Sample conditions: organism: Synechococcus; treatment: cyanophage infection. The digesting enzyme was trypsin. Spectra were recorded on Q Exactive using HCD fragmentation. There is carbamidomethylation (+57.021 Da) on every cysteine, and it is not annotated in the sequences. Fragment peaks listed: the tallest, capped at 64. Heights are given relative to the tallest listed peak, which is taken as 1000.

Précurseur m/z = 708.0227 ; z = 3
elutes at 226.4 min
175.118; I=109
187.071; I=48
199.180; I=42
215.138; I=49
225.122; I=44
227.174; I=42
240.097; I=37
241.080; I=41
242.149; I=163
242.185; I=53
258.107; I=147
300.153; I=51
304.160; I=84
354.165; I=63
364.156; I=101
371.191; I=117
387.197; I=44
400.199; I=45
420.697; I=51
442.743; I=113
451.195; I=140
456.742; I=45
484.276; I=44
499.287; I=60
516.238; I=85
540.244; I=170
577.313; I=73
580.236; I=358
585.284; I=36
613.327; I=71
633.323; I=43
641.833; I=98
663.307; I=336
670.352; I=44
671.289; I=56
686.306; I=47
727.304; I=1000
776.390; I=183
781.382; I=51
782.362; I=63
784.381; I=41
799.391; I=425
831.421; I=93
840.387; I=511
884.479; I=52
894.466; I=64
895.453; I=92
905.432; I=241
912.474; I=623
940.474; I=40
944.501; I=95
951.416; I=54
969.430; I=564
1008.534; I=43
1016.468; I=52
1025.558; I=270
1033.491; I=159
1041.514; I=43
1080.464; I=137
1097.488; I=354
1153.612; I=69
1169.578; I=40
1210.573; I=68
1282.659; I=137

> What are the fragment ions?
m/z 175.12: y1 +R
m/z 304.16: y2 +E
m/z 451.20: y3 +M[Oxidation]
m/z 580.24: y4 +E
m/z 727.30: y5 +F
m/z 364.16: y5^2
m/z 840.39: y6 +I
m/z 420.70: y6^2
m/z 969.43: y7 +E
m/z 1097.49: y8 +Q
m/z 1210.57: y9 +L
m/z 242.19: b2 +LK
m/z 613.33: b6
m/z 670.35: b7 +G
m/z 799.39: b8 +E
m/z 400.20: b8^2
m/z 912.47: b9 +I
m/z 456.74: b9^2
m/z 1025.56: b10 +L
m/z 1153.61: b11 +Q
m/z 577.31: b11^2
m/z 1282.66: b12 +E
m/z 641.83: b12^2
m/z 387.20: y3-CH4SO
m/z 516.24: y4-CH4SO
m/z 663.31: y5-CH4SO
m/z 776.39: y6-CH4SO
m/z 905.43: y7-CH4SO
m/z 951.42: y7-H2O
m/z 1033.49: y8-CH4SO
m/z 1080.46: y8-NH3
m/z 540.24: y8-H2O^2
m/z 781.38: b8-H2O
m/z 782.36: b8-NH3
m/z 894.47: b9-H2O
m/z 895.45: b9-NH3
m/z 1008.53: b10-NH3
m/z 633.32: b12-NH3^2
m/z 884.48: a9
m/z 187.07: int(GE)
m/z 199.18: int(IL-CO)
m/z 227.17: int(IL)
m/z 240.10: int(QE-H2O)
m/z 242.15: int(LQ)
m/z 258.11: int(QE)
m/z 300.15: int(GEI)
m/z 371.19: int(LQE)
m/z 484.28: int(EILQ)

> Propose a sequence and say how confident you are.
LKDQGAGEILQEIFEM[Oxidation]ER, firm, 99%

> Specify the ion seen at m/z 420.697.
You are looking at y6^2 at m/z 420.697, which corresponds to the last 6 residues (IFEMER), charge 2+.

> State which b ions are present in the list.
b2, b6, b7, b8, b9, b10, b11 and b12.